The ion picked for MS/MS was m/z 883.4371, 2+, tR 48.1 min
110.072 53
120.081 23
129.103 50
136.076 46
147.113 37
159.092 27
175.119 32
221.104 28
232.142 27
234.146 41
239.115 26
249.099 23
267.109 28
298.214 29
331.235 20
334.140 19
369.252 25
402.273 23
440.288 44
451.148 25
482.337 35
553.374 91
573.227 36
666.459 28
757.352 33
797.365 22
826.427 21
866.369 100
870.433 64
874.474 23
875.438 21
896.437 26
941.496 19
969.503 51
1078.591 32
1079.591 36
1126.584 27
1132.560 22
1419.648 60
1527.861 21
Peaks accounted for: y_1 +K = 147.113, y_2 +S = 234.146, y_6 = 797.365, y_7 +V = 896.437, b_5 = 573.227, b_7 +AL = 757.352, b_8 +I = 870.433, b_9 +V = 969.503, b_10 +Y = 1132.560, b_12 +DD(cam) = 1419.648, y_1-H2O = 129.103, internal ALI = 298.214, internal YDD(cam) = 451.148, Imm-Y = 136.076
Candidates, best first: {"DRGEDALIVYDD(cam)LSK": "tentative", "DRGEDALIVYD(cam)DLSK": "speculative"}
The site of the modification is ambiguous.
Observed mass: 1764.860 Da

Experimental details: Digestion protease: trypsin. These are HCD spectra acquired on Orbitrap Fusion Lumos.